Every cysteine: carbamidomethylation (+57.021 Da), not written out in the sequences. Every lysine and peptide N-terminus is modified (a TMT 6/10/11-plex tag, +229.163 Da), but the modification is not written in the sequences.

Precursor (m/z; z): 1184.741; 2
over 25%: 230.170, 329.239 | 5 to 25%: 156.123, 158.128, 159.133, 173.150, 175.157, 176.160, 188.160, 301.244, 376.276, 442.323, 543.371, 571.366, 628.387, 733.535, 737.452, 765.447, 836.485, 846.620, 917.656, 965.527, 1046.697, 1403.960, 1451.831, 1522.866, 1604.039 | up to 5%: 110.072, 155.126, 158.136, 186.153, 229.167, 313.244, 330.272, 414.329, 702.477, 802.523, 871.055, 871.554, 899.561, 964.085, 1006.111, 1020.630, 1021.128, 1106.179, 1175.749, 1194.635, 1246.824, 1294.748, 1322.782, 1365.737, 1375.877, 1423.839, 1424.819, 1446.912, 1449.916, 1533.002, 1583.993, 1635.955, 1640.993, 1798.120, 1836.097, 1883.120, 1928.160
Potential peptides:
  VLEGHAEKEALKK, very high, 99%
Modified residues: only the fixed ones
Molecular formula: C96[13C]16H190N22[15N]4O28
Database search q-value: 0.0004
Protein: Lupus La protein homolog (Ssb, P32067)
Position in protein: 304-316
Observed mass: 2367.467 Da
Labelled peaks: 376.276 is y1 +K; 733.535 is y2 +K; 846.620 is y3 +L; 917.656 is y4 +A; 1046.697 is y5 +E; 1403.960 is y6 +K; 702.477 is y6^2; 1533.002 is y7 +E; 1604.039 is y8 +A; 802.523 is y8^2; 871.055 is y9^2 +H; 1798.120 is y10 +G; 899.561 is y10^2; 964.085 is y11^2 +E; 1020.630 is y12^2 +L; 329.239 is b1 +V; 442.323 is b2 +L; 571.366 is b3 +E; 628.387 is b4 +G; 765.447 is b5 +H; 836.485 is b6 +A; 965.527 is b7 +E; 1322.782 is b8 +K; 1451.831 is b9 +E; 1522.866 is b10 +A; 1635.955 is b11 +L; 301.244 is a1; 414.329 is a2; 543.371 is a3; 737.452 is a5; 1423.839 is a9; 110.072 is imm(H); 230.170 is whole tag; 871.554 is y9^2 13C; 1021.128 is y12^2 13C

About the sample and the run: Taxonomy: Mus musculus. Recorded for this sample: strain: C3H/10T1/2; material: cell lysate; extract: 4xS1m aptamer RNA pulldown, RNase A eluate. The digesting enzyme was trypsin. Acquisition: HCD on LTQ Orbitrap Elite.